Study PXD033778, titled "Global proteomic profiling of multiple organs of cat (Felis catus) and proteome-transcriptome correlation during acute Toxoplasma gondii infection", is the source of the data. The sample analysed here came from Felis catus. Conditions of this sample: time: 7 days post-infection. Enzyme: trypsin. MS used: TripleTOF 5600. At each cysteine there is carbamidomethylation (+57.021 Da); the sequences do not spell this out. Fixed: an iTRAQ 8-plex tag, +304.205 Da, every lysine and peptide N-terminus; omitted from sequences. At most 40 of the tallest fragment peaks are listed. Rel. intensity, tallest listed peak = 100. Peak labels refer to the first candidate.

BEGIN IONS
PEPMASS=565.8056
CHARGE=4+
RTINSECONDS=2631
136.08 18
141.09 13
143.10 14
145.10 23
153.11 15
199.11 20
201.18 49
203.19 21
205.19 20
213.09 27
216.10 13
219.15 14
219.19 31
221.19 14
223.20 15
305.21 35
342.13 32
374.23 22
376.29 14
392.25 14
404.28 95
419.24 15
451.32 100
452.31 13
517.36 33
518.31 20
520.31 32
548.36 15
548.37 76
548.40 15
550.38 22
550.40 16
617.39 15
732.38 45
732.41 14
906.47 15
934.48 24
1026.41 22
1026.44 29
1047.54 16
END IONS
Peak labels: y1 +K = 451.32 | y2 +V = 550.38 | b1 +S = 392.25 | b2 +Q = 520.31 | b4 +PD = 732.38 | b6 +MA = 934.48 | b7 +I = 1047.54 | a6 = 906.47
Sequence: SQPDMAIMAVNTFVK (prob. 99%)
Intensity explained: 25%; Bonds covered: 7 of 14; Neutral mass: 2259.193 Da